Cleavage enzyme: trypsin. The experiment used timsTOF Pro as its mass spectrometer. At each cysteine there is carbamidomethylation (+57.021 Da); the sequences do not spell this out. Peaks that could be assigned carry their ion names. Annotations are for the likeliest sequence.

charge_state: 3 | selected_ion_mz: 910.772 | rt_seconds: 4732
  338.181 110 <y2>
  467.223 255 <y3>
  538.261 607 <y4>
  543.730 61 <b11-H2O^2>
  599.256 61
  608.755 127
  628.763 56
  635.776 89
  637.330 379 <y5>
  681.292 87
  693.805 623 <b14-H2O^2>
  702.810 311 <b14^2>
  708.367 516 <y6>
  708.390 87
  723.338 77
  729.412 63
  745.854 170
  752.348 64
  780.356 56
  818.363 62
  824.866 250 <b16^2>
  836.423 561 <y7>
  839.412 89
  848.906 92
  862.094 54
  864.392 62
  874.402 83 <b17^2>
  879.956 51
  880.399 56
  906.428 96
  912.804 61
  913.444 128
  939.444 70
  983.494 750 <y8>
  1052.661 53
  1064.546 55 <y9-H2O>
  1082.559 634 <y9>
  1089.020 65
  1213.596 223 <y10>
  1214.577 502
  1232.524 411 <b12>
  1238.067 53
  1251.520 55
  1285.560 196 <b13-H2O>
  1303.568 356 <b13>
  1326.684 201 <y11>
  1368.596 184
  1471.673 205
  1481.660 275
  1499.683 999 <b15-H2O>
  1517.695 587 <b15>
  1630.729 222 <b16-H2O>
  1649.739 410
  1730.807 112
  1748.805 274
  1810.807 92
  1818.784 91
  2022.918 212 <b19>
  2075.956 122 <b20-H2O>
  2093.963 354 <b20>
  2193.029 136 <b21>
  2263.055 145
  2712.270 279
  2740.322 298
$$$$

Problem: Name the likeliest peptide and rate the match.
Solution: QQSHYGGSGTTQATIMVFQAVAEYR (99%)

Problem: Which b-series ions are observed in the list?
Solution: b12, b13, b14, b15, b16, b17, b19, b20 and b21.

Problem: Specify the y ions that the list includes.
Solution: y2, y3, y4, y5, y6, y7, y8, y9, y10 and y11.